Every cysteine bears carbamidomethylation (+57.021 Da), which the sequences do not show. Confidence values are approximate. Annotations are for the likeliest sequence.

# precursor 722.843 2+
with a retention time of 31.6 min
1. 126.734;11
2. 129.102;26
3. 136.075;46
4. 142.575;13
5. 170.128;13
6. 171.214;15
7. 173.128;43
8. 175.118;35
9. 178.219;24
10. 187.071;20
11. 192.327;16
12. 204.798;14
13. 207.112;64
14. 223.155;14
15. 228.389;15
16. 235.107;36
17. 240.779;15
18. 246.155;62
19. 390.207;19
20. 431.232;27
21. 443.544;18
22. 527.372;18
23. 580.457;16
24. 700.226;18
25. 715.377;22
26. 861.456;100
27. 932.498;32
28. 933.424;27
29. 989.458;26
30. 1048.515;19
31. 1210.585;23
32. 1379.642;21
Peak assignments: y7 861.456, a2 207.112, y2 246.155, Imm-Y 136.075, b2 235.107, y1 175.118, y8 932.498, y7^2 431.232, y10 1210.585, internal DA 187.071
Top hit: SFYDAPFKQDAR
How sure: high
Modified residues: none | Calculated mass: 1443.6783 Da | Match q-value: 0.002 | Residues whose order the peaks leave open: S1-F2, Y3-D4, P6-D10

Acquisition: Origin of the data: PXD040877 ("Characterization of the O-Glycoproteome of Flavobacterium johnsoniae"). The sample was taken from Flavobacterium johnsoniae UW101. Protease: trypsin. Acquired on Orbitrap Fusion Lumos.